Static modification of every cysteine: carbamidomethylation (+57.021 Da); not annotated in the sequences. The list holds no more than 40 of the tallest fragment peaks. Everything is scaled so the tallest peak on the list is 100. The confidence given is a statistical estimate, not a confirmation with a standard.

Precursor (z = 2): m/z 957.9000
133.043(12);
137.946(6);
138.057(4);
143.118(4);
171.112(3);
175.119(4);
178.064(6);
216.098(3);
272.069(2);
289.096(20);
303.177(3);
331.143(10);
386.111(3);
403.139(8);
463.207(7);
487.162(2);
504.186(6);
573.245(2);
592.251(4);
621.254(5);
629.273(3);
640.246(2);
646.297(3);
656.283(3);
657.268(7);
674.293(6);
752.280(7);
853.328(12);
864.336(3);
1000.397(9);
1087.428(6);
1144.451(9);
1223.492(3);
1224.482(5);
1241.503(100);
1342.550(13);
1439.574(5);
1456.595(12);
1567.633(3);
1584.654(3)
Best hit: GICQNTPGSFTCECQR
Match confidence: secure
Monoisotopic mass: 1913.7819 Da
Precursor mass error: +1.9 ppm
Intensity explained: 91%
Cleavages seen: 14 of 15
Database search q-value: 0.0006
Protein: Fibrillin-1 (FBN1, P35555)
Species: Homo sapiens
Order not fixed by the main ion series: G1-I2
Fragment assignments:
133.04,imm. C(cam)
143.12,a2
171.11,b2
175.12,y1
216.10,int NT
289.10,int CQ
303.18,y2
331.14,b3
403.14,int CQN
463.21,y3
504.19,int CQNT
573.25,b5
592.25,y4
621.25,y10 2+
646.30,a6
656.28,b6-H2O
657.27,b6-NH3
674.29,b6
752.28,y5
853.33,y6
864.34,y14-NH3 2+
1000.40,y7
1087.43,y8
1144.45,y9
1223.49,y10-H2O
1224.48,y10-NH3
1241.50,y10
1342.55,y11
1439.57,y12-NH3
1456.60,y12
1567.63,y13-NH3
1584.65,y13

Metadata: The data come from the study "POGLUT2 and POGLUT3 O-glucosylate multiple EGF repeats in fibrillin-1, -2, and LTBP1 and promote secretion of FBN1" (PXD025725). Sample from Homo sapiens. Conditions of this sample: strain: HEK293T; material: recombinant protein purified from conditioned medium; genotype: POGLUT2 and POGLUT3 double knockout; protein: FBN1 C-terminal fragment. Protease for the digest: trypsin. Note that the data were acquired on Q Exactive with HCD fragmentation.